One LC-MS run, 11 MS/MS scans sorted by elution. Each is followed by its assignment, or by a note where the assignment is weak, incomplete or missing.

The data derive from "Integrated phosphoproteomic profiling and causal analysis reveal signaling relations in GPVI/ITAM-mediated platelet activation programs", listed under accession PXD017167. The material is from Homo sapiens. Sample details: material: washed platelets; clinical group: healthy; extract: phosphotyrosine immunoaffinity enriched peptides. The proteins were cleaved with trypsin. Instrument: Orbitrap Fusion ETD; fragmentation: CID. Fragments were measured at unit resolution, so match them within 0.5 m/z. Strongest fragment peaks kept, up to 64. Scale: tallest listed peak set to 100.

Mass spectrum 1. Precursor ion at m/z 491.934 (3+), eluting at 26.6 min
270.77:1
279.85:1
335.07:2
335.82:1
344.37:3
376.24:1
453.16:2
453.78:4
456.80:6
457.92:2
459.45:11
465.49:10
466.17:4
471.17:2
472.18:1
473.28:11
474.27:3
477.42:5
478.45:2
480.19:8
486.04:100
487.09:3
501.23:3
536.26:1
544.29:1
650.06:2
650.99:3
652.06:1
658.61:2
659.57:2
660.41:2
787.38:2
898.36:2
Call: [TMT6plex]-RATEY[Phospho]APK[TMT6plex]
Probability: 98%
Molecular formula: C57[13C]8H107N14[15N]2O20P; Theoretical neutral mass: 1472.7794 Da; Share of listed intensity explained: 68%; Protein match: Small ribosomal subunit protein mS31 (MRPS31, Q92665); Protein positions: 138-145; Organism: Homo sapiens; Stretches of unproven order: R1-E4, P7-K8
Peaks accounted for: 486.04 parent-18(3+), 473.28 y2, 465.49 b5(2+), 456.80 b5-18(2+), 344.37 b4(2+), 474.27 y2 iso1, 501.23 b6(2+), 787.38 y4

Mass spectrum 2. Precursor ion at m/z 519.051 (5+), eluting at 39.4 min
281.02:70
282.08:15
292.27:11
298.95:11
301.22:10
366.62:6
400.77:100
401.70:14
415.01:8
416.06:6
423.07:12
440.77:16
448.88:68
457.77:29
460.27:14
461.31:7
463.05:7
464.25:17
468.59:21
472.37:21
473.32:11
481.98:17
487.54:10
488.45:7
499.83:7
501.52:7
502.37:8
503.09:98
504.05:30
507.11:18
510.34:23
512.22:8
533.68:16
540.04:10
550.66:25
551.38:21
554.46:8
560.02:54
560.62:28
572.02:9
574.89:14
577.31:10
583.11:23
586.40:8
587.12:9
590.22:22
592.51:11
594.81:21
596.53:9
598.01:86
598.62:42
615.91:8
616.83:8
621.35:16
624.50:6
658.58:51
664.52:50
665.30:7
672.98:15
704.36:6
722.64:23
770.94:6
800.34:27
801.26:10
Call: [TMT6plex]-SFHEDEVDRVPHNPY[Phospho]ATLR
Probability: 98%
Molecular formula: C108[13C]4H169N31[15N]O37P; Theoretical neutral mass: 2590.2169 Da; Share of listed intensity explained: 30%; Protein match: FERM domain-containing protein 4B (FRMD4B, Q9Y2L6); Protein positions: 856-874; Organism: Homo sapiens; Stretches of unproven order: S1-F2, E4-D8, P14-Y15, A16-R19
Peaks accounted for: 400.77 y6(2+), 598.01 b13(3+), 560.02 b12(3+), 800.34 y6, 722.64 b10(2+), 594.81 b8(2+), 464.25 b2, 672.98 b9(2+), 460.27 y4, 574.89 y9(2+), 801.26 y6 iso1, 301.22 b3(2+), 624.50 y10(2+), 770.94 b11(2+)

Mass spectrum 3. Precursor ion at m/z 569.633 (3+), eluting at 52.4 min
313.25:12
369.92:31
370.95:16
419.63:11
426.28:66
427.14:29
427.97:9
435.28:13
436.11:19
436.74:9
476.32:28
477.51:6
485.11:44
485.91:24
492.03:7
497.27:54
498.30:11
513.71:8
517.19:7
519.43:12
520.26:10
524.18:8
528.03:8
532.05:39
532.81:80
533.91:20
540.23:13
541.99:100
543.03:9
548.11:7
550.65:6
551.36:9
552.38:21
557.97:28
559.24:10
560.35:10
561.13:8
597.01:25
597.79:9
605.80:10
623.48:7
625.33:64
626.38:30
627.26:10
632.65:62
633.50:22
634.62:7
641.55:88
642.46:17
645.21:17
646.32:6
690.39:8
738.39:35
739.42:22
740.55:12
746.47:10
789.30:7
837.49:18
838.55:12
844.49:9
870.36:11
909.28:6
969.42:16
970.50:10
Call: [TMT6plex]-Y[Phospho]ATPQVIQAPGPR
Probability: 99%
Molecular formula: C71[13C]4H121N19[15N]O23P; Theoretical neutral mass: 1705.8756 Da; Share of listed intensity explained: 55%; Protein match: Activated CDC42 kinase 1 (TNK2, Q07912); Protein positions: 827-839; Organism: Homo sapiens; Stretches of unproven order: Y1-T3, P4-Q5, P10-R13
Peaks accounted for: 541.99 b7(2+), 641.55 b9(2+), 532.81 b7-18(2+), 426.28 y4, 625.33 y6, 497.27 y5, 485.11 b6(2+), 532.05 y10(2+), 738.39 y7, 369.92 y7(2+), 626.38 y6 iso1, 837.49 y8, 645.21 b3, 969.42 b6, 313.25 y6(2+), 498.30 y5 iso1, 870.36 b5, 605.80 b8(2+), 970.50 b6 iso1, 646.32 b3 iso1

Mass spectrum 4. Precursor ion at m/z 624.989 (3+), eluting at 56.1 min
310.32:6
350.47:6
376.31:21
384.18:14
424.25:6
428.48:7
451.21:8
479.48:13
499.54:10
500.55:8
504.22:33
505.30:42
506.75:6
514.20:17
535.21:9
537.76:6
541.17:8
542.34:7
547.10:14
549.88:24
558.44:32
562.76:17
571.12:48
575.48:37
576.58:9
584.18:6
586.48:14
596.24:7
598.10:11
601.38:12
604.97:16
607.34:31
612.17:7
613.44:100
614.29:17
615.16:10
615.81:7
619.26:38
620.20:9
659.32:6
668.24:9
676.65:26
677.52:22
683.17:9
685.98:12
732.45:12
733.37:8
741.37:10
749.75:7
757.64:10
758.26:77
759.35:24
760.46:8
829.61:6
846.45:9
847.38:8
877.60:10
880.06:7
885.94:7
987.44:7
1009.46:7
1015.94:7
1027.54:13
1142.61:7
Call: [TMT6plex]-DY[Phospho]VAPTANLDQK[TMT6plex]
Probability: 99%
Molecular formula: C74[13C]8H132N17[15N]2O28P; Theoretical neutral mass: 1871.9436 Da; Share of listed intensity explained: 35%; Protein match: Staphylococcal nuclease domain-containing protein 1 (SND1, Q7KZF4); Protein positions: 328-339; Organism: Homo sapiens; Stretches of unproven order: D1-A4, P5-A7
Peaks accounted for: 758.26 b4, 571.12 b8(2+), 505.30 b7-18(2+), 504.22 y2, 558.44 y8(2+), 759.35 b4 iso1, 376.31 y1, 514.20 b7(2+), 1027.54 b7, 601.38 y3-18, 732.45 y4, 846.45 y5, 1009.46 b7-18, 659.32 a3, 310.32 y3(2+)

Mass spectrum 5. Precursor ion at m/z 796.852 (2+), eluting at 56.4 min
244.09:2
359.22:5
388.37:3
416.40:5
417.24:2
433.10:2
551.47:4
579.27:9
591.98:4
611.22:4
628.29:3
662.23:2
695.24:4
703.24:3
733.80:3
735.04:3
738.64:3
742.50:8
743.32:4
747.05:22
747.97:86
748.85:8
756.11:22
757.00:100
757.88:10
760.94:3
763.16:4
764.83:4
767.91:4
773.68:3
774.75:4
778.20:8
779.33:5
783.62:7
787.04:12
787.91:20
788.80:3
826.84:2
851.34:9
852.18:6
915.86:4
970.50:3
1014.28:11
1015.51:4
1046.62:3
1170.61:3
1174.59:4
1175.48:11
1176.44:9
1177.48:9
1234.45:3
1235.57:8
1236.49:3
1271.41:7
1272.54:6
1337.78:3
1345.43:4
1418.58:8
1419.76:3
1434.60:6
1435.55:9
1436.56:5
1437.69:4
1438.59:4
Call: [TMT6plex]-EGYYGY[Phospho]TGAFR
Probability: 98%
Molecular formula: C68[13C]4H99N15[15N]O23P; Theoretical neutral mass: 1591.6911 Da; Share of listed intensity explained: 20%; Protein match: Serotransferrin (TF, P02787); Protein positions: 531-541; Organism: Homo sapiens; Stretches of unproven order: G5-A9
Peaks accounted for: 787.91 parent-18(2+), 1014.28 y8, 851.34 y7, 1177.48 y9, 579.27 b3, 1418.58 b10, 742.50 b4, 1271.41 b9, 852.18 y7 iso1, 1272.54 b9 iso1, 359.22 b1, 743.32 b4 iso1, 388.37 a2, 1419.76 b10 iso1, 1234.45 y10

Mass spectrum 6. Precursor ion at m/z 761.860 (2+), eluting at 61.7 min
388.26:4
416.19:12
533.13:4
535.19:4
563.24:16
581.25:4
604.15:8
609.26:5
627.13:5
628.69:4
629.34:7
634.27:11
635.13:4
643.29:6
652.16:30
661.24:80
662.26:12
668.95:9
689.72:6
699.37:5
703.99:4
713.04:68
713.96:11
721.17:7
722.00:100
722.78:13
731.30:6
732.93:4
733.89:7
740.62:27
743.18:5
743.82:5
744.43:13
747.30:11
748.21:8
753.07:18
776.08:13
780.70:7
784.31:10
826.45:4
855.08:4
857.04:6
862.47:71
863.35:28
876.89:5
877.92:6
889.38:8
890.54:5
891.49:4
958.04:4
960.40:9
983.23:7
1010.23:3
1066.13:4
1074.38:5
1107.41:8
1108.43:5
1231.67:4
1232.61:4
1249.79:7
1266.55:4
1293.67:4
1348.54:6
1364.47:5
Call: [TMT6plex]-GEFAIDGY[Phospho]SVR
Probability: 99%
Molecular formula: C62[13C]4H101N15[15N]O23P; Theoretical neutral mass: 1521.7068 Da; Share of listed intensity explained: 43%; Protein match: Src kinase-associated phosphoprotein 2 (SKAP2, O75563); Protein positions: 162-172; Organism: Homo sapiens; Stretches of unproven order: G1-E2, Y8-V10
Peaks accounted for: 661.24 y5, 862.47 b6, 863.35 b6 iso1, 753.07 parent-18(2+), 563.24 b3, 776.08 y6, 662.26 y5 iso1, 416.19 b2, 747.30 b5, 634.27 b4, 960.40 y8, 889.38 y7, 1107.41 y9, 604.15 y4, 1348.54 b10, 643.29 y5-18, 890.54 y7 iso1, 1108.43 y9 iso1, 535.19 a3, 635.13 b4 iso1, 388.26 a2

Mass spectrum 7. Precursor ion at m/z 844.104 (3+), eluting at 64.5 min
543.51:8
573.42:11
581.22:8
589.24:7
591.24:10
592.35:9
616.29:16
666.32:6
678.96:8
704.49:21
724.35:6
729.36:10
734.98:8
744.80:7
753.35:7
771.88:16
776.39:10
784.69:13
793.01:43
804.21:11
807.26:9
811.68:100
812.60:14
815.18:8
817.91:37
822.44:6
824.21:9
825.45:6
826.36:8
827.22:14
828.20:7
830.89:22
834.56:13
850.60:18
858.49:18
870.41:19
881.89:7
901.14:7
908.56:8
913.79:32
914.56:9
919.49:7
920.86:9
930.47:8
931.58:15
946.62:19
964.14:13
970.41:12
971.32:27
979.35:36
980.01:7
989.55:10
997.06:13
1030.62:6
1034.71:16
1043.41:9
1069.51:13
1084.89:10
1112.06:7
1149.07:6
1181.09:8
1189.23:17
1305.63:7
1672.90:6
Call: [TMT6plex]-NTQPAESRIY[Phospho]DEILQSK[TMT6plex]
Probability: 98%
Molecular formula: C101[13C]8H179N26[15N]2O38P; Theoretical neutral mass: 2529.2882 Da; Share of listed intensity explained: 30%; Protein match: SLAM family member 5 (CD84, Q9UIB8); Protein positions: 287-303; Organism: Homo sapiens; Stretches of unproven order: N1-Q3, P4-E6, S7-D11, Q15-K17
Peaks accounted for: 793.01 b11(2+), 817.91 y5, 979.35 y14(2+), 913.79 b13(2+), 830.89 y11(2+), 704.49 y4, 870.41 b6, 946.62 y6, 1034.71 b15(2+) or y15-18(2+), 573.42 b3 or y3-18, 591.24 y3

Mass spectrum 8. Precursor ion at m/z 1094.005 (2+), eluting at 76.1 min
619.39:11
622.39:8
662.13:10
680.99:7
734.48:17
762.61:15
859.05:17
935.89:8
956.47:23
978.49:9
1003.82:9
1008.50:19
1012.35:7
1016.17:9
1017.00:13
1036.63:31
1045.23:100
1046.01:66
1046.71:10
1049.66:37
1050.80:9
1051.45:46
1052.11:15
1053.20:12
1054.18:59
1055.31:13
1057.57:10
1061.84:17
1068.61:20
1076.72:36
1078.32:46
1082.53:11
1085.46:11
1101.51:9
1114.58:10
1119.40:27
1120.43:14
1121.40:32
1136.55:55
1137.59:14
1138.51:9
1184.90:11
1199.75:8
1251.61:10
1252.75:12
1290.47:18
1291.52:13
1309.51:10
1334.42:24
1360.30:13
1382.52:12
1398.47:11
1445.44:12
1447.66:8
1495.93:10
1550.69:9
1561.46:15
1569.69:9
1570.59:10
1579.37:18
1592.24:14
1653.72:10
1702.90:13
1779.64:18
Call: [TMT6plex]-DY[Phospho]SNFDQEFLNEK[TMT6plex]
Probability: 80%
Other contenders: [TMT6plex]-DYS[Phospho]NFDQEFLNEK[TMT6plex] (confidence 10%)
Positional isomers that this scan does not fully resolve.
Protein match: Protein kinase C delta type (PRKCD, Q05655); Protein positions: 629-641; Organism: Homo sapiens
Peaks accounted for for the leading candidate: 1136.55 y7, 1051.45 b6, 1008.50 y6, 1290.47 b8-18, 1137.59 y7 iso1, 1291.52 b8-18 iso1, 1398.47 y9, 619.39 y3, 1251.61 y8, 1550.69 b10-18

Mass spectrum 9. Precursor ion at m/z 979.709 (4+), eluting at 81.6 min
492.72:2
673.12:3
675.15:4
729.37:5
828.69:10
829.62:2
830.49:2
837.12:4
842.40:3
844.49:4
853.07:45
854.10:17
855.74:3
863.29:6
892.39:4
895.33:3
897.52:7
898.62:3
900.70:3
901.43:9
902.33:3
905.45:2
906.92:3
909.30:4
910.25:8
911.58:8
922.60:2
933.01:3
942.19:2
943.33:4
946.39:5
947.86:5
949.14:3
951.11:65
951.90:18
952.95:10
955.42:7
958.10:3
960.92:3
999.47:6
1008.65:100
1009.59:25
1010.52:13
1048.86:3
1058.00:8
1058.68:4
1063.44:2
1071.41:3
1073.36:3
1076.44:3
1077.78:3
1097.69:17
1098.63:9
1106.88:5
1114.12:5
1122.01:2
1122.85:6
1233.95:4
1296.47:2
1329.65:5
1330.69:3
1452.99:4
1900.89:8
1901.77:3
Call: [TMT6plex]-GLEEAPASSEETY[Phospho]QVPTLPRPPT[Phospho]PGPVYEQMR
Probability: 65%
Other contenders: [TMT6plex]-GLEEAPASSEETY[Phospho]QVPTLPRPPTPGPVY[Phospho]EQMR (confidence 10%); [TMT6plex]-GLEEAPASSEET[Phospho]YQVPTLPRPPT[Phospho]PGPVYEQMR (confidence 5%)
Positional isomers that this scan does not fully resolve.
Protein match: Cas scaffolding protein family member 4 (CASS4, Q9NQ75); Protein positions: 86-117; Organism: Homo sapiens
Peaks accounted for for the leading candidate: 1008.65 y17(2+), 951.11 b15(2+) or y16-18(2+), 853.07 y14(2+), 1097.69 b18-18(2+), 901.43 b14(2+), 1900.89 b15, 1058.00 y18(2+), 897.52 b7, 729.37 b5, 1329.65 b11, 1901.77 b15 iso1, 1071.41 b9, 1073.36 y19-98(2+), 898.62 b7 iso1, 1330.69 b11 iso1, 1076.44 y9, 1122.01 y19(2+), 905.45 y7-17, 922.60 y7

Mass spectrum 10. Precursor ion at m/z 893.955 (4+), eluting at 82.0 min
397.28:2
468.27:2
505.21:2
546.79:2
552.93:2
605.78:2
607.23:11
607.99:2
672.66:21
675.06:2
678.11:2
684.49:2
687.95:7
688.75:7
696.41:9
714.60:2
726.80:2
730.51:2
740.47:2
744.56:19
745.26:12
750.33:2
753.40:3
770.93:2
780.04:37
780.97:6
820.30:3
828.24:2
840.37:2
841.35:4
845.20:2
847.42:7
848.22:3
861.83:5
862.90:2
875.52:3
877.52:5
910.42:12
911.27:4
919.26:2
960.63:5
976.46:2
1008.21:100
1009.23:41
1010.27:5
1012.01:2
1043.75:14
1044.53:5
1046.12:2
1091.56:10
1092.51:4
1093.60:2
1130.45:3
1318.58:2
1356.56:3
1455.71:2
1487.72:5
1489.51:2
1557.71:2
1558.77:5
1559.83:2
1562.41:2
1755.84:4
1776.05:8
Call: [TMT6plex]-EDPIYDEPEGLAPVPPQGLY[Phospho]DLPREPK[TMT6plex]
Probability: 90%
Molecular formula: C154[13C]8H249N34[15N]2O52P; Theoretical neutral mass: 3571.7893 Da; Share of listed intensity explained: 59%; Protein match: Docking protein 1 (DOK1, Q99704); Protein positions: 358-384; Organism: Homo sapiens; Stretches of unproven order: E1-I4, D6-E7, P8-L11, P13-V14, P15-K27
Peaks accounted for: 1008.21 y15(2+), 780.04 b12(2+), 672.66 y15(3+), 744.56 b11(2+), 1043.75 y16(2+), 910.42 y13(2+), 607.23 y13(3+), 1091.56 b7, 696.41 y16(3+), 847.42 b5, 1558.77 b12, 1487.72 b11, 1092.51 b7 iso1, 848.22 b5 iso1, 1356.56 b10-18, 684.49 b4, 740.47 y4-18, 1559.83 b12 iso1

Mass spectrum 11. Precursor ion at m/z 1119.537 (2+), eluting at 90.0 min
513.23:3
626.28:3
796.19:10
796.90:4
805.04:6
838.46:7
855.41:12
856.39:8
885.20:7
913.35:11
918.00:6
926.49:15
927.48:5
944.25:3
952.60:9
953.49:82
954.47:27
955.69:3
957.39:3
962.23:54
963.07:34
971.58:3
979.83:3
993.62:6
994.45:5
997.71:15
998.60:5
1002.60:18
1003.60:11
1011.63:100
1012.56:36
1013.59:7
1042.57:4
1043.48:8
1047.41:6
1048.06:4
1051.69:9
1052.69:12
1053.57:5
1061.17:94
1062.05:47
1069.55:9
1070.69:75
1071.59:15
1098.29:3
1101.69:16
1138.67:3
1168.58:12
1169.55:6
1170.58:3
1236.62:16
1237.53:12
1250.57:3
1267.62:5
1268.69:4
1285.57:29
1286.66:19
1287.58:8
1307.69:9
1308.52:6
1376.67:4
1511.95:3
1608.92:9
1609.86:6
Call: [TMT6plex]-RLST[Phospho]ADPADASTIY[Phospho]AVVV
Probability: 50%
Other contenders: [TMT6plex]-RLS[Phospho]TADPADASTIY[Phospho]AVVV (confidence 40%)
Positional isomers that this scan does not fully resolve.
Protein match: Megakaryocyte and platelet inhibitory receptor G6b (MPIG6B, O95866); Protein positions: 224-241; Organism: Homo sapiens
Peaks accounted for for the leading candidate: 1011.63 b16(2+), 1061.17 b17(2+), 953.49 b6, 1070.69 parent-98(2+), 962.23 b15(2+) or b16-98(2+), 1285.57 y12, 954.47 b6 iso1, 1286.66 y12 iso1, 1002.60 y9, 1236.62 b9, 926.49 b14(2+), 855.41 b6-98, 1237.53 b9 iso1, 1003.60 y9 iso1, 913.35 y8-18 or b15-98(2+), 1307.69 b10, 952.60 b7-98, 1608.92 b13, 856.39 b6-98 iso1, 838.46 b5, 1609.86 b13 iso1, 1308.52 b10 iso1, 1267.62 y12-18, 1268.69 y12-18 iso1, 1376.67 b11-18, 1138.67 b9-98